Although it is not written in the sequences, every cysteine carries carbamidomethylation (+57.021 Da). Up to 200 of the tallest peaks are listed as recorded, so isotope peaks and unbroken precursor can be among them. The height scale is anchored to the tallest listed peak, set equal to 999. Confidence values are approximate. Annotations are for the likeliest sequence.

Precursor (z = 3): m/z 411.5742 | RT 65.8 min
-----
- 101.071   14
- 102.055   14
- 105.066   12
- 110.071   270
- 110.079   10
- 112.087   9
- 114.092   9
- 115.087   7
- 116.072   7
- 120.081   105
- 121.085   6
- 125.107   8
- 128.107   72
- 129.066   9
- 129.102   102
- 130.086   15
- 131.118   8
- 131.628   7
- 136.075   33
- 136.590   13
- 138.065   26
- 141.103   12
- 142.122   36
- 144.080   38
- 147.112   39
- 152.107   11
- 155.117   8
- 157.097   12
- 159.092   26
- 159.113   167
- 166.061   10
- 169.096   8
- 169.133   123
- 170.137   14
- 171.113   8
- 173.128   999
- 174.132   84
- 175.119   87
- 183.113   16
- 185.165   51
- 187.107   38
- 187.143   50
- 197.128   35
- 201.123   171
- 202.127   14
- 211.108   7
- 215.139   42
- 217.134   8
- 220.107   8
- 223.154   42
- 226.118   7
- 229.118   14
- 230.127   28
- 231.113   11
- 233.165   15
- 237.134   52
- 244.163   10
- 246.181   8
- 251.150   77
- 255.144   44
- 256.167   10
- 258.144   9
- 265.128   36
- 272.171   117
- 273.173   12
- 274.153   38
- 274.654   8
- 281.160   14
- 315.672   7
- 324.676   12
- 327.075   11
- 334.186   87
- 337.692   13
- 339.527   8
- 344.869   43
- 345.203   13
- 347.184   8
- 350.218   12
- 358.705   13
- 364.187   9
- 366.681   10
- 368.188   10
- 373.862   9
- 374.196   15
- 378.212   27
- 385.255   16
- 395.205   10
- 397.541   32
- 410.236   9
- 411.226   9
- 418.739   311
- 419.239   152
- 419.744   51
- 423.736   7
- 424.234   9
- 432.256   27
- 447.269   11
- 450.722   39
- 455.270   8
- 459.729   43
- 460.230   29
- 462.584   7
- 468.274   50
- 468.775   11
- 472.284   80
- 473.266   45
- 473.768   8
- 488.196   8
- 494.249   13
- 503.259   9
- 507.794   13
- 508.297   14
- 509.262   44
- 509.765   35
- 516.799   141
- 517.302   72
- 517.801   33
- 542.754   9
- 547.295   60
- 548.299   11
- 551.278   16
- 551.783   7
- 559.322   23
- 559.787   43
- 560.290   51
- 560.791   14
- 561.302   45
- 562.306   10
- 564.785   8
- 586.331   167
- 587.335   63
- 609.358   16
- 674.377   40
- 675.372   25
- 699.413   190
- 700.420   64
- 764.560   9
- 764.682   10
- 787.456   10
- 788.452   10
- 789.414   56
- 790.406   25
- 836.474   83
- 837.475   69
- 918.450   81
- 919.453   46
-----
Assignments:
imm(H) 110.071
imm(R-NH3) 112.087
y2++ 136.590
internal-PV-CO 169.133
internal-PV-CO 13C 170.137
a2 173.128
a2 13C 174.132
y1 175.119
b2-H2O 183.113
internal-PV 197.128
b2 201.123
b2 13C 202.127
internal-HL-CO 223.154
internal-VH 237.134
internal-HL 251.150
y2-NH3 255.144
y2 272.171
y2 13C 273.173
internal-PVH 334.186
y9+++ 344.869
y9+++ 13C 345.203
internal-VHL 350.218
y3 385.255
y7++ 418.739
y7++ 13C 419.239
y7++ 13C2 419.744
internal-IPVH 447.269
y8++ 468.274
y8++ 13C 468.775
y4 472.284
y9-H2O++ 507.794
y9-H2O++ 13C 508.297
y9++ 516.799
y9++ 13C 517.302
y9++ 13C2 517.801
y5 586.331
y5 13C 587.335
y6 699.413
y6 13C 700.420
y7 836.474
y7 13C 837.475
Rank 1: SIPVHLNSLPR
Assignment confidence: near certain
Modifications: none
Calculated monoisotopic mass: 1231.7037 Da
Mass error: -2.4 ppm
Share of listed intensity explained: 62%
Protein: Lysine-specific demethylase 5B (Kdm5b, Q80Y84)
Location: 1048-1058
Stretches of unproven order: S1-I2

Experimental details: Organism of origin: Mus musculus. Sample conditions: strain: E14 embryonic stem cells; material: nuclear extract; genotype: endogenous N-terminal FLAG-HA-tagged Kat6b; treatment: FLAG affinity purification, bait KAT6B; extract: anti-FLAG pull-down eluate, in-gel trypsin digest. Peptides were produced with trypsin as the protease. Recorded with HCD fragmentation (instrument: Orbitrap Fusion Lumos).